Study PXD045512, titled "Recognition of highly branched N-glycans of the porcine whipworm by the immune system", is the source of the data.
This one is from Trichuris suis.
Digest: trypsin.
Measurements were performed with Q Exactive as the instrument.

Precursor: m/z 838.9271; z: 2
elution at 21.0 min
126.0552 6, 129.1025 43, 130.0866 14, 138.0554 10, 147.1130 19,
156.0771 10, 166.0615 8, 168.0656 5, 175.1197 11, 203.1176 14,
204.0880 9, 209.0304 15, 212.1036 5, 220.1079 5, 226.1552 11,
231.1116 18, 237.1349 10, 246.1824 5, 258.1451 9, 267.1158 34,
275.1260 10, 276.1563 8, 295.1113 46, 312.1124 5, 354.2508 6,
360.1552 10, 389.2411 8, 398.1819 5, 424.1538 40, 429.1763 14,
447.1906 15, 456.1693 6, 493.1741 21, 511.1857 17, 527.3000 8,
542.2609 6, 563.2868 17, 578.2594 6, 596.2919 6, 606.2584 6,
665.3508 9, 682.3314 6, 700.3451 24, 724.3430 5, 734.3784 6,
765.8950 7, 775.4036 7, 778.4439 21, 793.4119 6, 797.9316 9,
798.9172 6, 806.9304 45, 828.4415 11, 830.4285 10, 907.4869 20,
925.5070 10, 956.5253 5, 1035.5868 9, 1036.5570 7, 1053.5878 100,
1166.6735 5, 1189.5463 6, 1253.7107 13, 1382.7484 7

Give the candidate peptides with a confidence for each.
M(ox)FESIPKKHC(pam)IEK [good]

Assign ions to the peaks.
ion	m/z
y1-18	129.10
y1-17	130.09
y1	147.11
int PK	226.16
b2-64	231.11
y2-18	258.15
a2	267.12
y2	276.16
b2	295.11
int HC(pam)	312.11
int PKK	354.25
b3-64	360.16
y3	389.24
b3	424.15
b4-64	447.19
b4-18	493.17
b4	511.19
y8^2+	527.30
y4	563.29
b5-18	606.26
y5-18	682.33
y5	700.35
int PKKHC(pam)I	778.44
prec-64^2+	806.93
y6	828.44
y8-18	1035.59
y8-17	1036.56
y8	1053.59
y9	1166.67
y10	1253.71
y11	1382.75